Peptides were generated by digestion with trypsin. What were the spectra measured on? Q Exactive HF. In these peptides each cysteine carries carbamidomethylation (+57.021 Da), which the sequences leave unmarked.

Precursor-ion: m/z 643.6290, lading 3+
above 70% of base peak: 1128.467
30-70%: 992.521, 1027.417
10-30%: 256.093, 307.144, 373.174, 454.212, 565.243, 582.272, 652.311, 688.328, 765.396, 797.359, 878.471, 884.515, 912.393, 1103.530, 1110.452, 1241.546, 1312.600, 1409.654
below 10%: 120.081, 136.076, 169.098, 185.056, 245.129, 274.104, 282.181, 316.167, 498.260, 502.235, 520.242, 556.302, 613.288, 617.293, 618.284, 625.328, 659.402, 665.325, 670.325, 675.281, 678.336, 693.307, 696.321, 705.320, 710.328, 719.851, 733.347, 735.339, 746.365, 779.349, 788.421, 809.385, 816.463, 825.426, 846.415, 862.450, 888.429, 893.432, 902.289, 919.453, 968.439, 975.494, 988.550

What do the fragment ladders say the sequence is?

For the precursor at m/z 643.6290 in charge state 3+, the neutral mass is 1927.865 Da.

For the y series, read from the C-terminus and start from water plus a proton (19.018):
y2 307.144: +288.126 = possibly C(+57.02) + K (order not shown)
y3 454.212: +147.068 = F
y4 582.272: +128.060 = Q
y5 710.328: +128.056 = Q
y6 797.359: +87.031 = S
y7 912.393: +115.034 = D
y8 1027.417: +115.024 = D
y9 1128.467: +101.050 = T
y10 1241.546: +113.079 = L/I
y11 1312.600: +71.054 = A
y12 1409.654: +97.054 = P
From the last y ion to the intact peptide (MH+): 519.22 = an open gap

b series, read from the N-terminus, starting from a proton (1.007):
b? 274.104: +273.097 = possibly C(+57.02) + L/I, or S + W (order not shown)
b? 373.174: +99.070 = V
b? 520.242: +147.068 = F
b? 617.293: +97.051 = P
b? 688.328: +71.035 = A

The steps fix (273.097 Da)VFPALTDDSQQF(288.126 Da), where a mass stands for residues that they leave open. Read L as L or I.

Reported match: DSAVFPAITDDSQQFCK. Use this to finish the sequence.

- DSA: calculated 273.096, observed 273.097
- C(cam)K: calculated 288.126, observed 288.126
Its calculated mass is 1927.862 Da, and the precursor gives 1927.865.

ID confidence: 99%
Fragment assignments:
1128.467,y9
1027.417,y8
912.393,y7
797.359,y6
1241.546,y10
1409.654,y12
1312.600,y11
454.212,y3
1110.452,y9-H2O
256.093,b3-H2O
688.328,b7
373.174,b4
565.243,y4-NH3
582.272,y4
307.144,y2
274.104,b3
710.328,y5
617.293,b6
779.349,y6-H2O
520.242,b5
696.321,y12-H2O(2+)
316.167,int. FPA
120.081,Imm-F
185.056,b2-H2O
693.307,y5-NH3
670.325,b7-H2O
705.320,y12(2+)
169.098,int. PA
502.235,b5-H2O
613.288,int. PAITDD
245.129,int. FP
498.260,int. PAITD
282.181,int. PAI